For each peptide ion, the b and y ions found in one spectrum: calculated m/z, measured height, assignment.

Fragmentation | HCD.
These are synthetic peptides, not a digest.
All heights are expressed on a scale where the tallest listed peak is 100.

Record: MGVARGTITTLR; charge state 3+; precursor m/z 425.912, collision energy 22
175.119 / 1 y1+
189.069 / 4 b2+
245.653 / 1 y4++
288.138 / 1 b3+
288.203 / 1 y2+
337.176 / 1 b7++
389.251 / 3 y3+
490.298 / 6 y4+
494.799 / 11 y9++
544.333 / 15 y10++
572.844 / 100 y11++
603.382 / 1 y5+
673.345 / 2 b7+
761.452 / 1 y7+
786.429 / 1 b8+

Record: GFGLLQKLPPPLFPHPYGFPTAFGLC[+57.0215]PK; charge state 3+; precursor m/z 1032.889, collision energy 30
147.113 / 17 y1+
205.097 / 10 b2+
244.166 / 84 y2+
262.119 / 47 b3+
375.203 / 42 b4+
404.196 / 39 y3+
488.287 / 34 b5+
517.280 / 5 y4+
526.319 / 4 b10++
574.302 / 22 y5+
616.345 / 15 b6+
631.387 / 6 b12++
721.370 / 20 y6+
727.860 / 6 y13++
744.440 / 14 b7+
792.407 / 8 y7+
796.390 / 5 y14++
844.916 / 7 y15++
857.524 / 100 b8+
918.451 / 9 y16++
954.577 / 9 b9+
990.508 / 43 y9+
1023.519 / 12 y18++
1072.045 / 24 y19++
1120.572 / 72 y20++
1153.130 / 4 b21++
1177.114 / 6 y21++
1194.598 / 16 y11+
1357.661 / 7 y12+
1454.714 / 53 y13+
1591.773 / 4 y14+
1688.825 / 16 y15+

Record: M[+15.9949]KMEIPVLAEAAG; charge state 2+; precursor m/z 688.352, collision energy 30
147.076 / 16 y2+
218.114 / 12 y3+
276.138 / 9 b2+
347.156 / 6 y4+
373.682 / 26 b6++
407.178 / 3 b3+
418.193 / 5 y5+
423.217 / 35 b7++
479.759 / 100 b8++
515.277 / 93 b9++
531.277 / 3 y6+
536.221 / 11 b4+
579.799 / 40 b10++
615.317 / 8 b11++
649.305 / 54 b5+
727.398 / 10 y8+
845.426 / 82 b7+
958.510 / 42 b8+
1029.547 / 17 b9+
1158.590 / 9 b10+
1229.627 / 2 b11+